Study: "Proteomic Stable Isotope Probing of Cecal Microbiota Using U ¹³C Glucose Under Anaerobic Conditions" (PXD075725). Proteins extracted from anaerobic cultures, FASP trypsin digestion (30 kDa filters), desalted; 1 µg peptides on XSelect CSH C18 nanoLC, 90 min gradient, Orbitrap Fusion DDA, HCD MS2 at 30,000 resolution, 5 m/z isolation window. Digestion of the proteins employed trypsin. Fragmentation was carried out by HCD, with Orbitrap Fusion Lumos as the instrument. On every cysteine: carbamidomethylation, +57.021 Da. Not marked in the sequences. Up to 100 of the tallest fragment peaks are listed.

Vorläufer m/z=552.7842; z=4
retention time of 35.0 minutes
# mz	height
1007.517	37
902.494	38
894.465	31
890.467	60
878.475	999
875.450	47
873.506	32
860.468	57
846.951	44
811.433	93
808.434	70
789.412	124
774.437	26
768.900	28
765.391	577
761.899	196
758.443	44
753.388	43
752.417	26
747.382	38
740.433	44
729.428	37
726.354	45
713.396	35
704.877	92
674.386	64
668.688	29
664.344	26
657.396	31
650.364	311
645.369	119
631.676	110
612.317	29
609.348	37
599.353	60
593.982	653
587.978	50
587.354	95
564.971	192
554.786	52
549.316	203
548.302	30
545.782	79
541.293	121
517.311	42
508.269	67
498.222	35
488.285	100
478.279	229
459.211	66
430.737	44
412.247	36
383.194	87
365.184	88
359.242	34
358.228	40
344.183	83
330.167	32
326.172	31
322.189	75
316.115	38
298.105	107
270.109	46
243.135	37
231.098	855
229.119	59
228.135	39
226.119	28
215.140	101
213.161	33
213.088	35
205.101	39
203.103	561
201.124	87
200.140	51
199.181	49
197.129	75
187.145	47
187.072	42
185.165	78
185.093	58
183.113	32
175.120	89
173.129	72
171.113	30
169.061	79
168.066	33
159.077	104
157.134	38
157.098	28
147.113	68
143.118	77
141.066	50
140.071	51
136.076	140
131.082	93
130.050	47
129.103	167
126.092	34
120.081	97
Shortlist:
1. EGEISAVNGKEYTDKVEAIR (0.99)
Elemental formula: C94H154N26O35
Explained intensity: 26%
Cleavages seen: 13 of 19
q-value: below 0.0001
Neutral mass: 2207.108 Da
Residues the ladder does not order: E1-G2, G9-K10, E11-D14, A18-I19
Peak identities:
ion	m/z
y16(3+)	593.98
y13(2+)	761.90
y15(3+)	564.97
imm. Y	136.08
y14(3+)	541.29
y17(3+)	631.68
b3-H2O	298.11
a2	159.08
y4	488.29
y5	587.35
y14(2+)	811.43
y12(2+)	704.88
y1	175.12
b2-H2O	169.06
y13(3+)	508.27
y16(2+)	890.47
y15(2+)	846.95
y13-NH3(2+)	753.39
b2	187.07
y6(2+)	358.23
b3	316.12
b5-H2O	498.22
y3	359.24
EIS internal	330.17
y10(2+)	612.32